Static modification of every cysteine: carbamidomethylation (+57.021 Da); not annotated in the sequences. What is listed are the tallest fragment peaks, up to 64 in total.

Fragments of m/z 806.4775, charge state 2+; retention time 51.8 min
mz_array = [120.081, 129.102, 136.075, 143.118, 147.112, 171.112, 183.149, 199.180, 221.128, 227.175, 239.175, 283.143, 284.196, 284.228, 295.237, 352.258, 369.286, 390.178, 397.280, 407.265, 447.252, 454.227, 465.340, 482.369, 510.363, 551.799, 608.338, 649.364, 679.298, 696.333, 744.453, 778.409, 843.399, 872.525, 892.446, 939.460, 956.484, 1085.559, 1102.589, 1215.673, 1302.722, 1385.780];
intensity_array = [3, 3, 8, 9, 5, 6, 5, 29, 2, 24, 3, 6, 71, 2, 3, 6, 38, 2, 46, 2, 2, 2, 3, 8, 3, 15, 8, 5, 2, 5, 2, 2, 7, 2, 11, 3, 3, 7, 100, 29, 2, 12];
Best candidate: LIGILPINENQFIK (near certain)
Molecular formula: C76H126N18O20 | Matched intensity: 88% | Bond coverage: 9 of 13 | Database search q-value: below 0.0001 | Protein's organism: Nezara viridula | Neutral mass: 1610.940 Da
Interpreted peaks: y1 147.112; y3 407.265; y5 649.364; y6 778.409; y7 892.446; y9 1102.589; y9²⁺ 551.799; y10 1215.673; y10²⁺ 608.338; y12 1385.780; b2 227.175; b3 284.196; b4 397.280; b5 510.363; y1-H2O 129.102; y9-NH3 1085.559; a2 199.180; a4 369.286; a5 482.369; int(IG-CO) 143.118; int(IG) 171.112; int(NQF) 390.178; int(PINE) 454.227; int(PINENQ) 696.333; imm F 120.081

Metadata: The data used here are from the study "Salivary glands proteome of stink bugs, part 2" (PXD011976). The sample was sourced from Nezara viridula. Salivary glands from four mature females dissected, crushed and sonicated in extraction buffer; reduced, alkylated, cleaned up with a 2D Clean-Up Kit, digested in solution with trypsin; LC-MS/MS on Q Exactive Plus, positive ion mode. Experimental condition: material: salivary glands; sex and stage: mature female; extract: soluble protein extract, trypsin digest. Proteins were cut into peptides with trypsin. The peptides were measured on Q Exactive Plus.